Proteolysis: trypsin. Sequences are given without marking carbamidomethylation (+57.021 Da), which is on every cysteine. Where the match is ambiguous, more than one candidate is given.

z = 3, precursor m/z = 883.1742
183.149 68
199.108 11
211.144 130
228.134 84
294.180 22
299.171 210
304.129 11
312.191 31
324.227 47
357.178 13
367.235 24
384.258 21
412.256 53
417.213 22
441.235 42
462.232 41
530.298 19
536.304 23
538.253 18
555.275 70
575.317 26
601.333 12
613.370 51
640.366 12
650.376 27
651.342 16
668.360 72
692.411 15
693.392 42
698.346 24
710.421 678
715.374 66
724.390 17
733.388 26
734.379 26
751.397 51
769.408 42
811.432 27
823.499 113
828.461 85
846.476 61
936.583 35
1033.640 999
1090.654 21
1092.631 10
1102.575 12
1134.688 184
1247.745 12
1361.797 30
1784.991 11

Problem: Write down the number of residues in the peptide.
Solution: Number of residues: 24.

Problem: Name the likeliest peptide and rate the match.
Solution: INALYGTIPTIENLTPLLPPLLDR
Estimated probability: 99%

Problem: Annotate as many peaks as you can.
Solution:
mz,ion
183.149,int(IP-CO)
199.108,int(PT)
211.144,int(IP)
228.134,b2
294.180,int(TIP-H2O)
299.171,b3
312.191,int(TIP)
324.227,int(PLL)
357.178,int(IEN)
384.258,a4
412.256,b4
441.235,int(PTIE)
462.232,int(NALY)
536.304,int(PPLLD)
555.275,int(PTIEN)
575.317,b5
613.370,y5
668.360,int(PTIENL)
692.411,y6-H2O
693.392,y6-NH3
710.421,y6
715.374,b7-H2O
733.388,b7
823.499,y7
828.461,b8-H2O
846.476,b8
936.583,y8
1033.640,y9
1134.688,y10
1361.797,y12
1784.991,y16-NH3

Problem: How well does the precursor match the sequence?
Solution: Taking 883.1738 as the calculated m/z, the error equals +0.4 ppm.